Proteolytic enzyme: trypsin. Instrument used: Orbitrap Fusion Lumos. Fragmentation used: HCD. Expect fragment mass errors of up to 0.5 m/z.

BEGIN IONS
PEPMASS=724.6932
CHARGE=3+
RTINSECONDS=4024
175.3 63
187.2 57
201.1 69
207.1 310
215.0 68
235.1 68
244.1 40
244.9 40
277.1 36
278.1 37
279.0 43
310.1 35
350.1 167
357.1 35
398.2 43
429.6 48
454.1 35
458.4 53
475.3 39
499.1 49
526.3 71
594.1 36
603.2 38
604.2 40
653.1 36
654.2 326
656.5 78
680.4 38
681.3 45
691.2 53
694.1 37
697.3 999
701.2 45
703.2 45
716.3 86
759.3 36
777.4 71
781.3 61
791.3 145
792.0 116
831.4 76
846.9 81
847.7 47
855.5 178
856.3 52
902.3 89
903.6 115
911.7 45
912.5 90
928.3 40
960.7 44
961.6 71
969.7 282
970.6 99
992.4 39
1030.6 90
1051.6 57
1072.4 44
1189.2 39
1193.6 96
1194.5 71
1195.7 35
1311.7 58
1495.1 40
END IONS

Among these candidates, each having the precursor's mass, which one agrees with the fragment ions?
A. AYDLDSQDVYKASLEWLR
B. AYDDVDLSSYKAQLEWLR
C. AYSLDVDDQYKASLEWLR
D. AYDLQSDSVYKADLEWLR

Answer: D
Matching b and y ions: 8 for A, 11 for B, 5 for C and 14 for D.

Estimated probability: 99%
Interpreted peaks:
207.1,a2
969.7,y16²⁺
855.5,y14²⁺
350.1,b3
791.3,y13²⁺
1193.6,y9
1030.6,y8
902.3,y7
716.3,y5
846.9,y14-NH3²⁺ or y14-H2O²⁺
831.4,y6
1194.5,y9+i
235.1,b2
681.3,y11-H2O²⁺
603.2,y4